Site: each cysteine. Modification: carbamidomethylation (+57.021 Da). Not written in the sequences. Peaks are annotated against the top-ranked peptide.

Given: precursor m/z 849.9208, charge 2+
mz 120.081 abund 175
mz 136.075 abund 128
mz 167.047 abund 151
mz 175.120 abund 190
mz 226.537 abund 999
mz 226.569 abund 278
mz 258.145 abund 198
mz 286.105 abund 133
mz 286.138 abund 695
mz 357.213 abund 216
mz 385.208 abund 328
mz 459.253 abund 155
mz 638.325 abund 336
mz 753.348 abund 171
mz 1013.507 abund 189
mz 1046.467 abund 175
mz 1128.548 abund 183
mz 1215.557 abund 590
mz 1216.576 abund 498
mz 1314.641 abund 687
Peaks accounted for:
mz,ion
120.081,immonium F
136.075,immonium Y
175.120,y1
258.145,a3
286.138,b3
357.213,a4
385.208,b4
638.325,y6
753.348,y7
1013.507,y9
1128.548,y10
1215.557,y11
1314.641,y12
Matches: {"GDIVVSDFLDSVGGYR": 0.99}
Matched intensity: 63%; Precursor neutral mass: 1697.827 Da; Residues whose order the peaks leave open: G1-I3, F8-L9, S11-Y15

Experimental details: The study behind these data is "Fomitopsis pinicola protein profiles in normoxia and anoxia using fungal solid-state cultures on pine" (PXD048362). The analysed material came from Fomitopsis pinicola. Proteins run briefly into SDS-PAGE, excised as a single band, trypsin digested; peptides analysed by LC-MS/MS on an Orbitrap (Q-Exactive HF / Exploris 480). The protein sample was treated with trypsin for digestion. Instrument used: Orbitrap Exploris 480.